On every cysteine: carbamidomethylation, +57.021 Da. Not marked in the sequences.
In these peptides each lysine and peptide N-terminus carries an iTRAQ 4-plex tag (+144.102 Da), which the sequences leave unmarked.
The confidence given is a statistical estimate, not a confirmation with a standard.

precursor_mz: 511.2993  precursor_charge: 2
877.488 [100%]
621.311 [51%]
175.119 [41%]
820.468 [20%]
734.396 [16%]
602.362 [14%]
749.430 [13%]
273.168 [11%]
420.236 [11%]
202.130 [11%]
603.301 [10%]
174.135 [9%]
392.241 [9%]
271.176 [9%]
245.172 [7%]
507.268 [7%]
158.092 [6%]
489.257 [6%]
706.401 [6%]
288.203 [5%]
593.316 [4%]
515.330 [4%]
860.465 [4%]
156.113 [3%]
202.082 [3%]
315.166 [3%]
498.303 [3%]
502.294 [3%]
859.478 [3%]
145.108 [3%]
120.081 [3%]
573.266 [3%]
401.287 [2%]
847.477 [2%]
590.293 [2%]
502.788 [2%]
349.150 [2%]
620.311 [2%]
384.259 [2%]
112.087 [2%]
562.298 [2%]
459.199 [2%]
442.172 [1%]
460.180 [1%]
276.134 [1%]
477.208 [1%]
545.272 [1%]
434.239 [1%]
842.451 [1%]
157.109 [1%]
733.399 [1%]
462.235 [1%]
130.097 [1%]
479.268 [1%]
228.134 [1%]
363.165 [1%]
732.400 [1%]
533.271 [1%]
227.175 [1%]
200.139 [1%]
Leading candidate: GAFSNILR
ID confidence: firm, 99%
Close rivals: n/a
PTMs: only the fixed ones
Calculated mass: 1020.5838 Da
Mass error: +0.2 ppm
Share of listed intensity explained: 69%
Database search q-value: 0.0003
From protein: ADP/ATP translocase 4 (Slc25a31, Q3V132)
Residues: 284-291
Protein's organism: Mus musculus
Observed mass: 1020.584 Da
Order not fixed by the main ion series: none
Marked peaks:
mz,ion
112.087,immonium R-NH3
120.081,immonium F
145.108,whole tag
157.109,y1-H2O
158.092,y1-NH3
174.135,a1
175.119,y1
200.139,internal NI-CO
202.082,internal SN
202.130,b1
227.175,internal IL
228.134,internal NI
245.172,a2
271.176,y2-NH3
273.168,b2
288.203,y2
315.166,internal SNI
349.150,internal FSN
384.259,y3-NH3
392.241,a3
401.287,y3
420.236,b3
462.235,internal FSNI
489.257,b4-H2O
498.303,y4-NH3
502.294,prec-H2O++
502.788,prec-NH3++
507.268,b4
515.330,y4
593.316,a5
602.362,y5
603.301,b5-H2O
621.311,b5
706.401,a6
732.400,y6-NH3
734.396,b6
749.430,y6
820.468,y7
847.477,b7

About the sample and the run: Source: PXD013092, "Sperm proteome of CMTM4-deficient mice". The sample was prepared from Mus musculus. Experimental condition: material: sperm; itraq mix: Cmtm4 knockout and wild type. Proteolysis was carried out with trypsin. Mass spectrometer used: Q Exactive.